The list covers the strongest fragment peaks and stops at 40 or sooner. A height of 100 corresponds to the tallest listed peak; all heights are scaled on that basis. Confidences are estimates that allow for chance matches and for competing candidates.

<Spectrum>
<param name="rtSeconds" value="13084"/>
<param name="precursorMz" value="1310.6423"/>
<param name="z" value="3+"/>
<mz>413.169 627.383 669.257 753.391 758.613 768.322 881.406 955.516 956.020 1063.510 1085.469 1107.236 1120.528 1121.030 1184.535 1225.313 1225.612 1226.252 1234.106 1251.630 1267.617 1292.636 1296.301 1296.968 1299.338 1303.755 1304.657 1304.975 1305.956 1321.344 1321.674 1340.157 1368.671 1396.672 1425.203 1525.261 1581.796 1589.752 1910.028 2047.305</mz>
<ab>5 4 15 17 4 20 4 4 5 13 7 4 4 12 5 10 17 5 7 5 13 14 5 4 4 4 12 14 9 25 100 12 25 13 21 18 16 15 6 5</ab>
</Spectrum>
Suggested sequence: C[Pyro-carbamidomethyl]IPEEGVLTVLGPDKVPRDVTC[Carbamidomethyl]DLVVGC[Carbamidomethyl]DGAYSTVR [outside chance, 35%]
Measured neutral mass: 3928.905 Da
Assigned peaks:
ion	m/z
y7+	753.391
y10+	1085.469
y11+	1184.535
y13+	1396.672
y20++	1120.528
y22++	1234.106
y24++	1340.157
y25++	1368.671
y26++	1425.203
y28++	1525.261
y29++	1581.796
b6+	669.257
b7+	768.322
b8+	881.406
b12+	1251.630
b23++	1267.617
b10-H2O+	1063.510
p-NH3+++	1304.975
int(PEEG)	413.169

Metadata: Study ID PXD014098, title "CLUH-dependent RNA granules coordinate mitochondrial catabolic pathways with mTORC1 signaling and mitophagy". The biological source of the sample is Mus musculus. The protease used was trypsin. Instrument: Q Exactive (fragmentation by HCD).